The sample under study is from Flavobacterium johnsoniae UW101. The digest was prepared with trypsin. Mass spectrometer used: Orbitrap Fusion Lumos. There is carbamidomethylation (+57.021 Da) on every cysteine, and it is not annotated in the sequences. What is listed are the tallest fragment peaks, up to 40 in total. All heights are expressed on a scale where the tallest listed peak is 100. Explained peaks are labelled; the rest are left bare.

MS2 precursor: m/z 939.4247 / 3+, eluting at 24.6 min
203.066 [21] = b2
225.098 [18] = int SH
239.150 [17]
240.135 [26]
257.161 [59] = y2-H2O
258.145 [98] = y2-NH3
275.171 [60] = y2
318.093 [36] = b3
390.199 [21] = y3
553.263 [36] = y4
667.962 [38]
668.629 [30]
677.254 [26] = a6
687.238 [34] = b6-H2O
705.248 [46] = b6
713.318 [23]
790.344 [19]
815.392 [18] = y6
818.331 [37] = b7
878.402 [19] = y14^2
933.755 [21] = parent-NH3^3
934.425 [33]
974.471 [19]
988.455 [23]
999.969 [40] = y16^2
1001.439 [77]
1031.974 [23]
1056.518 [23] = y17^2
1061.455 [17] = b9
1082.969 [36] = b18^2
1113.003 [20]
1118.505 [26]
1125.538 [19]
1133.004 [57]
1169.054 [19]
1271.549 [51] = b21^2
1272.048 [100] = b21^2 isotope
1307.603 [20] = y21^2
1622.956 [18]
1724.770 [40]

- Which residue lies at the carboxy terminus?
  Lysine, i.e. K.

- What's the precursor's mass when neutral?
  Neutral mass: 2815.252 Da; formula: (m/z − 1.00728) × 3.

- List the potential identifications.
  SDDYSHIKDNYRPSHADYVYDQK, confident, 99%

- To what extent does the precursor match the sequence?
  From the calculated m/z, 939.4231, an error of +1.7 ppm follows.

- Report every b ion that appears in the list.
  b2, b3, b6, b7, b9, b18 and b21.